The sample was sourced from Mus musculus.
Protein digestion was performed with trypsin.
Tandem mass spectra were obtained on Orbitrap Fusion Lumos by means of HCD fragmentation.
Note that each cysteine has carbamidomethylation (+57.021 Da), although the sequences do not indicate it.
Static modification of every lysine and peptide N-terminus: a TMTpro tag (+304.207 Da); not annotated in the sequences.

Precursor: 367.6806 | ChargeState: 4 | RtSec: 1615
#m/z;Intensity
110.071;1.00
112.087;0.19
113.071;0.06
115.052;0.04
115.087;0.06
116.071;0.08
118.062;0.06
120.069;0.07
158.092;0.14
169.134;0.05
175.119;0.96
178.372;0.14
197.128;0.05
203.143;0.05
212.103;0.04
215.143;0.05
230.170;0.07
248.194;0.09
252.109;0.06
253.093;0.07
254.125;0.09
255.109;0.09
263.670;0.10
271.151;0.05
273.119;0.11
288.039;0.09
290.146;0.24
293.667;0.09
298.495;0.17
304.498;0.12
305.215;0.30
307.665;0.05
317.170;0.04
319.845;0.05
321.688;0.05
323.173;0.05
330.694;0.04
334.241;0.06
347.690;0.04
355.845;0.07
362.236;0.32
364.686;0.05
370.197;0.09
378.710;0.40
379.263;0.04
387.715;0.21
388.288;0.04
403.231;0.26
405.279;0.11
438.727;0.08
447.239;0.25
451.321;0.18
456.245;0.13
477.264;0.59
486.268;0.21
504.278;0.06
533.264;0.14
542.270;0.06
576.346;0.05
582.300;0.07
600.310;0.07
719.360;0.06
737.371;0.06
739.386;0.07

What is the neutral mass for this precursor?
First m/z − 1.00728, then × 4: 1466.693 Da.

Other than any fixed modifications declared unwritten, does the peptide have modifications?
Yes, this peptide has phosphorylation on T6.

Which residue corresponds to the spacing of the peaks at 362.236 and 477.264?
The interval measures 115.028 and matches aspartate (D), residue mass 115.027.

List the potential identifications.
#1 GDHNRT[Phospho]LDR [99%]

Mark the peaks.
110.071,immonium H
175.119,y1
477.264,b2
378.710,y6-H3PO4++
362.236,b1
305.215,tag ion
403.231,y3
447.239,y7-H3PO4++
290.146,y2
486.268,y4-H3PO4
112.087,immonium R-NH3
158.092,y1-NH3
273.119,y2-NH3
253.093,internal DH
252.109,internal HN
334.241,a1
321.688,y5-H3PO4++
307.665,b3++
364.686,b4++
271.151,internal NR

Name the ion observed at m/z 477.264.
At m/z 477.264: b2, corresponding to the first 2 residues (GD), charge 1+.